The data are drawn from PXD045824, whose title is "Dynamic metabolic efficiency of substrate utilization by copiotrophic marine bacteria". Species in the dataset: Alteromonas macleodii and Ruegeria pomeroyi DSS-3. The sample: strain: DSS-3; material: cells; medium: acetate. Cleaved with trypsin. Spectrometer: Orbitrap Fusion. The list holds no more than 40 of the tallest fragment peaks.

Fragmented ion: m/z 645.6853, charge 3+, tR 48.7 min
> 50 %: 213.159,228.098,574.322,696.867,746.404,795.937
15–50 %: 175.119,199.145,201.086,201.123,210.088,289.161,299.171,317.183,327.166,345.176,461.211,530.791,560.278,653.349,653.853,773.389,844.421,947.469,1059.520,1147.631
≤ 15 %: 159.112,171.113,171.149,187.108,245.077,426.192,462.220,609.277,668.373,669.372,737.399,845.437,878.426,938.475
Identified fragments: 159.112 [int. SV-CO]; 171.149 [int. VV-CO]; 187.108 [int. SV]; 199.145 [int. VV]; 228.098 [b3-H2O]; 317.183 [a4]; 327.166 [b4-H2O]; 345.176 [b4]; 574.322 [y10(2+)]; 653.349 [y12(2+)]; 653.853 [y12(2+) iso1]; 696.867 [y13(2+)]; 737.399 [y14-H2O(2+)]; 746.404 [y14(2+)]; 795.937 [y15(2+)]; 1147.631 [y10]
Potential peptides:
1) ASSVVVSGTPIHRPNGQTK | highly likely, 90%
Modifications: none
Backbone bonds with an ion: 5 of 18
Source protein: fumarylacetoacetase (hmgB, Q5LVL5)
Observed mass: 1934.034 Da
Residues the ladder does not order: A1-V4, G8-T9, P10-K19